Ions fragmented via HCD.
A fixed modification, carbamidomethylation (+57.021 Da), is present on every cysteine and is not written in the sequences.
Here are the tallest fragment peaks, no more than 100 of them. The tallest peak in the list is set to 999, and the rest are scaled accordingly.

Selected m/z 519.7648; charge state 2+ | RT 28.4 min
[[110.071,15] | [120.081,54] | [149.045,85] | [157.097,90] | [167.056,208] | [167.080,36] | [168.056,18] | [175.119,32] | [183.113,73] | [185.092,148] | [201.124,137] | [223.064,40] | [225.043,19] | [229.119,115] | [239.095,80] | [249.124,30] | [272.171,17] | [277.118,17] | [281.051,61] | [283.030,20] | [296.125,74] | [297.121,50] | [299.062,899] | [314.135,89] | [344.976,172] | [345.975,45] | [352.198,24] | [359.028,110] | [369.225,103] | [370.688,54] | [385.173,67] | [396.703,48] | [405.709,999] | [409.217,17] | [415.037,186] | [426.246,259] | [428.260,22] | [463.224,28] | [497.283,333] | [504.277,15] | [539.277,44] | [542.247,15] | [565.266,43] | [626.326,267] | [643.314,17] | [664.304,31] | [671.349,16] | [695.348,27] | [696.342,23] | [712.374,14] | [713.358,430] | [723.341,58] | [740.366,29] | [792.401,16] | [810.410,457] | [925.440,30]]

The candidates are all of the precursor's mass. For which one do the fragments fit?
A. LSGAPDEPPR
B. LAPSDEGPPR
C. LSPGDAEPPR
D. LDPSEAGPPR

D fits best. Matches among the b and y ions: 6 for A, 6 for B, 6 for C and 13 for D.

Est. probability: 99%
Assigned peaks:
157.097 internal PS-CO
167.080 internal PS-H2O
175.119 y1
185.092 internal PS
201.124 a2
229.119 b2
272.171 y2
296.125 internal PSE-H2O
314.135 internal PSE
352.198 y3-NH3
369.225 y3
385.173 internal PSEA
396.703 y8-H2O++
405.709 y8++
409.217 y4-NH3
426.246 y4
463.224 y9++
497.283 y5
542.247 b5
626.326 y6
695.348 y7-H2O
713.358 y7
792.401 y8-H2O
810.410 y8
925.440 y9